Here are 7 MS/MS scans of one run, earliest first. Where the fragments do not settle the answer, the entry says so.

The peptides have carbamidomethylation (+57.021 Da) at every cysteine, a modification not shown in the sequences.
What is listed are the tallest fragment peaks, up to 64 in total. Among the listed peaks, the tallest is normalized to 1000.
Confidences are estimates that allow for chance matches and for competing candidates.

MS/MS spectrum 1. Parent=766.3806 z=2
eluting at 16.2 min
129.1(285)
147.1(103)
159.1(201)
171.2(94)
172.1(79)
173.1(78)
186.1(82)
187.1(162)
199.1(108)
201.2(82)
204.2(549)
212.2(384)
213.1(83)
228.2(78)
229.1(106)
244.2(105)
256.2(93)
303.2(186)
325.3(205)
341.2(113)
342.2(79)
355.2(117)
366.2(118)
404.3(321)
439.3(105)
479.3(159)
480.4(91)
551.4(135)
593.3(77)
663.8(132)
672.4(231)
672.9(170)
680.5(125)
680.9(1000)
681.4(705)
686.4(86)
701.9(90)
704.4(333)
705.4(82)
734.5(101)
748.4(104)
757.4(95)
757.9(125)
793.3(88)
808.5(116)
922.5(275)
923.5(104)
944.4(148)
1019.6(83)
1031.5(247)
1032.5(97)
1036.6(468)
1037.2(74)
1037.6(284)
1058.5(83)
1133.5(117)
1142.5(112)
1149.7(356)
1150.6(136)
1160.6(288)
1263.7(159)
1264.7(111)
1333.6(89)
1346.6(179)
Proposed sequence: GNPNLNNQEFTVGK, probability 99%
Modifications: none
Formula: C65H102N20O23
Protein: Uncharacterized protein (Nmar_1363, A9A2M0)
Taxon: Nitrosopumilus maritimus
Measured neutral mass: 1530.747 Da
Fragment assignments:
y12²⁺: 680.9
y2: 204.2
y9: 1036.6
y10: 1149.7
y4: 404.3
y1-H2O: 129.1
y8: 922.5
y3: 303.2
y2-NH3: 187.1
y11: 1263.7
b5-NH3: 479.3
y10+i: 1150.6
y5: 551.4
y6: 680.5
b4-NH3: 366.2
a4: 355.2
y7: 808.5
y11+i: 1264.7
y8+i: 923.5
y1: 147.1
prec-H2O²⁺: 757.4
y9-NH3: 1019.6
y2-H2O: 186.1
b6-NH3: 593.3

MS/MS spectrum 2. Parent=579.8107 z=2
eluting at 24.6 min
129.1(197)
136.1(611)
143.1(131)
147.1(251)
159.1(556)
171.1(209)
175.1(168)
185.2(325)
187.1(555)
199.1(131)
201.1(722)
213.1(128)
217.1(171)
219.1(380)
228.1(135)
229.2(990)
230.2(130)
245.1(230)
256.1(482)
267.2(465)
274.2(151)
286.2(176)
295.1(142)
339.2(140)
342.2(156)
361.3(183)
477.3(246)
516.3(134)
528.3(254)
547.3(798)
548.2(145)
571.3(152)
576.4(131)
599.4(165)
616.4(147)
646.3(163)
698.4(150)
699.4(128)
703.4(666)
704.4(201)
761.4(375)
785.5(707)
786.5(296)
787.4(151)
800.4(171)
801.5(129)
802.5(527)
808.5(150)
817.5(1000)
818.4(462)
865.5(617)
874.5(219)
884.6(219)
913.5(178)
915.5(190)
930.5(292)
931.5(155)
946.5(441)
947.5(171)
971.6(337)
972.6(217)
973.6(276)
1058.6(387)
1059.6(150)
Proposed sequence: DLLNGVGESVR, probability 99%
Modifications: none
Formula: C48H83N15O18
Protein: GMP synthase [glutamine-hydrolyzing] (guaA, A9A5Z1)
Taxon: Nitrosopumilus maritimus
Measured neutral mass: 1157.607 Da
Fragment assignments:
y8: 817.5
b2: 229.2
y5: 547.3
a2: 201.1
y7: 703.4
y2-H2O: 256.1
y8+i: 818.4
y9: 930.5
y7+i: 704.4
y3: 361.3
y9-NH3: 913.5
y8-NH3: 800.4
y1: 175.1
y6: 646.3
b3: 342.2
y9+i: 931.5
y2: 274.2
y5+i: 548.2

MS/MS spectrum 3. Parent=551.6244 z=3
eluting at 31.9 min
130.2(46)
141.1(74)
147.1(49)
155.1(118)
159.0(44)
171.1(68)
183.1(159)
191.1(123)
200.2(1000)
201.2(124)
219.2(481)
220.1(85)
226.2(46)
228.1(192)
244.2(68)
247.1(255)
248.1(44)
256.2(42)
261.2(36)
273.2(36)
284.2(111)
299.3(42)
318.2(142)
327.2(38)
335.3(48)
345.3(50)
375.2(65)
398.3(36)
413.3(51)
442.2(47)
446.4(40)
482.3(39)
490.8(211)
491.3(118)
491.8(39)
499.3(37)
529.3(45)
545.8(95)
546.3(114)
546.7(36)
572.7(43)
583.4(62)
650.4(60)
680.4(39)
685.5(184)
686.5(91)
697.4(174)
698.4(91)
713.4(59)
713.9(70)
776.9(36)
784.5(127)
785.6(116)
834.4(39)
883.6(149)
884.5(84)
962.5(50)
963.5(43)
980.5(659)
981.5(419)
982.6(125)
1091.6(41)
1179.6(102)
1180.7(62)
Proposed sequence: NIFVAQPWNGLEHK, probability 99%
Modifications: none
Formula: C77H113N21O20
Protein: Copper-containing nitrite reductase (Nmar_1259, A9A1H6)
Taxon: Nitrosopumilus maritimus
Measured neutral mass: 1651.851 Da
Fragment assignments:
a2: 200.2
y8: 980.5
y8+i: 981.5
y8²⁺: 490.8
b2: 228.1
b12²⁺: 685.5
y6: 697.4
y7: 883.6
y2: 284.2
y10: 1179.6
y6+i: 698.4
y7+i: 884.5
b3: 375.2
y10+i: 1180.7
y5: 583.4
y12²⁺: 713.4
y3: 413.3
y8-H2O: 962.5
y1: 147.1
y7²⁺: 442.2
y1-NH3: 130.2
immonium W: 159.0
y9-NH3: 1091.6
a4: 446.4
y6-NH3: 680.4

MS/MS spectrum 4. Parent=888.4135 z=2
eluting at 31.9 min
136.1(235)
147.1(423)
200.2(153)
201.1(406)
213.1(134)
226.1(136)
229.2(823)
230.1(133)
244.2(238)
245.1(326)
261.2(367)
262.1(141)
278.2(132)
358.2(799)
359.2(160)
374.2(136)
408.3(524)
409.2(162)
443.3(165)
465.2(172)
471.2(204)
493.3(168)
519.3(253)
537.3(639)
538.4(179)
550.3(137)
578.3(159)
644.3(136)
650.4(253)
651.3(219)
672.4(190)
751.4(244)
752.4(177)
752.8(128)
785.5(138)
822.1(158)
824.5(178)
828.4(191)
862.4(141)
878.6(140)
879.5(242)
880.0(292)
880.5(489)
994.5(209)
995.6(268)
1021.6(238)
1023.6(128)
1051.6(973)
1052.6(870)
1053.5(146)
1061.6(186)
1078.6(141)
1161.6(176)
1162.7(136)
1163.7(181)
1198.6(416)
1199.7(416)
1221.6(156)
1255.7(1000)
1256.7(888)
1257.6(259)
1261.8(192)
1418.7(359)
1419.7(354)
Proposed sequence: LDEYGFGDQTIEFNK, probability 99%
Modifications: none
Formula: C80H114N18O28
Protein: methionine synthase (Nmar_1268, A9A1I5)
Taxon: Nitrosopumilus maritimus
Measured neutral mass: 1774.812 Da
Fragment assignments:
y11: 1255.7
y9: 1051.6
y11+i: 1256.7
b2: 229.2
b3: 358.2
y4: 537.3
y3: 408.3
y1: 147.1
y10: 1198.6
a2: 201.1
y2: 261.2
y12: 1418.7
y12+i: 1419.7
y4-H2O: 519.3
y5: 650.4
y6: 751.4
y2-NH3: 244.2
immonium Y: 136.1
y8: 994.5
y4+i: 538.4
a4: 493.3
y3+i: 409.2
b3+i: 359.2
b5: 578.3
b11-H2O: 1221.6
y7-NH3: 862.4
a5: 550.3

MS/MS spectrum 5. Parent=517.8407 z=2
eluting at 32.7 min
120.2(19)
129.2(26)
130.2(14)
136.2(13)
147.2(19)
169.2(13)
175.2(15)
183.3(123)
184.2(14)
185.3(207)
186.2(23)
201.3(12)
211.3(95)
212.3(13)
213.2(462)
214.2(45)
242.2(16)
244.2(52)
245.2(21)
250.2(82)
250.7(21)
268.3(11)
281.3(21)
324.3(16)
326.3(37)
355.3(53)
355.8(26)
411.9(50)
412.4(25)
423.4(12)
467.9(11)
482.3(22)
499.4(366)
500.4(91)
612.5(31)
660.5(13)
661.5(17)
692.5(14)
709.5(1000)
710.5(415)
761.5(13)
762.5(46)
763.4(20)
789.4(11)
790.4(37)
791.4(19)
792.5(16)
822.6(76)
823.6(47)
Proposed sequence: VLIPIPAVGR, probability 99%
Modifications: none
Formula: C49H87N13O11
Protein: Transcription termination factor FttA (fttA, A9A2U6)
Taxon: Nitrosopumilus maritimus
Measured neutral mass: 1033.667 Da
Fragment assignments:
y7: 709.5
b2: 213.2
y7+i: 710.5
y5: 499.4
a2: 185.3
y5+i: 500.4
y5²⁺: 250.2
y8: 822.6
y7²⁺: 355.3
y8²⁺: 411.9
y8+i: 823.6
b3: 326.3
y6: 612.5
y5-NH3: 482.3
y1: 175.2

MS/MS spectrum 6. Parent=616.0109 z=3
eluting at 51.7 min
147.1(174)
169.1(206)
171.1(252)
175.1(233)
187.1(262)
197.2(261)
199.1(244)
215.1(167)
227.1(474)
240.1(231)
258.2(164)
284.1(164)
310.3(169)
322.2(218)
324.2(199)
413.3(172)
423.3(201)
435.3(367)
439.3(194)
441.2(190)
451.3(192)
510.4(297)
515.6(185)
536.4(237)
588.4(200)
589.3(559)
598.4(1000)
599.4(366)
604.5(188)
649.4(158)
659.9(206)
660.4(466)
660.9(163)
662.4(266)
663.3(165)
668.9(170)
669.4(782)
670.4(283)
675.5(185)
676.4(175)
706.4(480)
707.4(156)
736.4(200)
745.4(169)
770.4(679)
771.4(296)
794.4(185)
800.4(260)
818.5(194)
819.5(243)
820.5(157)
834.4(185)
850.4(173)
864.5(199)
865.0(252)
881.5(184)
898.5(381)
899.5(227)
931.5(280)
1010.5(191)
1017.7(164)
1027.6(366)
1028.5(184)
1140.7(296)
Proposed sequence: LGLPEPVIEQTAYLFR, probability 99%
Modifications: none
Formula: C87H136N20O24
Protein: Transcription factor TFIIB cyclin-related (Nmar_0979, A9A3E3)
Taxon: Nitrosopumilus maritimus
Measured neutral mass: 1845.011 Da
Fragment assignments:
y4: 598.4
y5: 669.4
y6: 770.4
b11²⁺ or b6-H2O: 589.3
b7 or b13²⁺: 706.4
y7: 898.5
y3: 435.3
y4+i: 599.4
y8: 1027.6
b5: 510.4
y6+i: 771.4
y9: 1140.7
y5+i: 670.4
b2: 171.1
b8: 819.5
y1: 175.1
y7+i: 899.5
y2: 322.2
y8-NH3: 1010.5
y7-NH3: 881.5
y8+i: 1028.5
y11²⁺: 668.9
b3: 284.1
b8+i: 820.5

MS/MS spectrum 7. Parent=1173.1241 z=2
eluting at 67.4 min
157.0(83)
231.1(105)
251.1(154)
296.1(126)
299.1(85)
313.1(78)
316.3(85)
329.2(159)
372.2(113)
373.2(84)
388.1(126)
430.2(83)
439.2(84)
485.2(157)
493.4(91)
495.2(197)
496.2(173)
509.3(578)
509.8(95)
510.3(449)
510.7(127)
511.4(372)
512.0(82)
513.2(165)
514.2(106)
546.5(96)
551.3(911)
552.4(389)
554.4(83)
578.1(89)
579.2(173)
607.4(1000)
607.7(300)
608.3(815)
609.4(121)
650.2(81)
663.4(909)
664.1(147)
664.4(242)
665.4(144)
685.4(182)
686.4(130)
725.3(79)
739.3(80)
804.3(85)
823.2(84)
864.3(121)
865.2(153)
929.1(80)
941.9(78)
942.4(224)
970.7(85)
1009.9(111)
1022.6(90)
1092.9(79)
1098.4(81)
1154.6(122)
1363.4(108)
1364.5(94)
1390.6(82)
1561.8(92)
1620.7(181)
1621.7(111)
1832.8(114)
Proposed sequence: IGASAILVGGSSATDQIEMAQVVK, probability 60%
Measured neutral mass: 2344.234 Da
Fragment assignments:
b6-H2O: 495.2
y16: 1620.7
b6: 513.2
b4: 329.2
a6: 485.2
y18: 1832.8
a5: 372.2
y16+i: 1621.7
y7: 804.3
b8: 725.3

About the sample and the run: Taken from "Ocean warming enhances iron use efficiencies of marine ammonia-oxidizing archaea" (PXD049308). Source organism: Nitrosopumilus maritimus SCM1. The sample: strain: SCM1; material: whole cells; medium: trace metal clean medium with 1 mM ammonia. The sample was digested using trypsin. The experiment used Orbitrap Fusion as its mass spectrometer. Fragments were measured at unit resolution, so match them within 0.5 m/z.